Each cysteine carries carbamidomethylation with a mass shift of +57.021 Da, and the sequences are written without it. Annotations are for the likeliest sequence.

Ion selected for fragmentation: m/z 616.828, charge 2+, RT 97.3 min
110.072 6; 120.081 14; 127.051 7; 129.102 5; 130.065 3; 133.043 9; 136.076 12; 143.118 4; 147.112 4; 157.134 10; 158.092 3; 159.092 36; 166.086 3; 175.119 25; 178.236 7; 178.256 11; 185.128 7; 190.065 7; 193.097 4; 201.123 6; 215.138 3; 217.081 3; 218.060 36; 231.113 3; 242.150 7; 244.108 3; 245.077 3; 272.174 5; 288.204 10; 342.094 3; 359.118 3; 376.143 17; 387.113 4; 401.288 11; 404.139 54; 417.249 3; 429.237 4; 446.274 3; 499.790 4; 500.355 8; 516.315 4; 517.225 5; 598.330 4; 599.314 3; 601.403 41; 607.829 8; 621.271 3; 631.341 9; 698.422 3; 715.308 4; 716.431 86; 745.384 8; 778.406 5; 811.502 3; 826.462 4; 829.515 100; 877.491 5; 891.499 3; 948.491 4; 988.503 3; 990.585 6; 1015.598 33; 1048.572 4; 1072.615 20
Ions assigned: [(829.515, "y7"), (716.431, "y6"), (404.139, "b3"), (601.403, "y5"), (218.060, "b2"), (159.092, "immonium W"), (1015.598, "y8"), (175.119, "y1"), (1072.615, "y9"), (376.143, "a3"), (401.288, "y3"), (288.204, "y2"), (133.043, "a1"), (500.355, "y4"), (190.065, "a2"), (201.123, "internal TV"), (517.225, "b4"), (499.790, "y8-NH3++"), (429.237, "internal LDTV"), (244.108, "internal GW"), (811.502, "y7-H2O"), (158.092, "y1-NH3"), (217.081, "internal DT"), (698.422, "y6-H2O")]
Putative IDs:
- CGWLDTVILR (confidence 99%)
Modified residues: only the fixed ones
Elemental formula: C55H89N15O15S
Monoisotopic mass: 1231.6383 Da
Explained intensity: 71%
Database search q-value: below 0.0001
Neutral mass: 1231.641 Da
Residues the ladder does not order: none

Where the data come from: Material from Moorella thermoacetica ATCC 39073 was analysed. The sample: strain: ATCC 39073. Digested with trypsin. Run on Orbitrap Fusion Lumos, fragmented with HCD.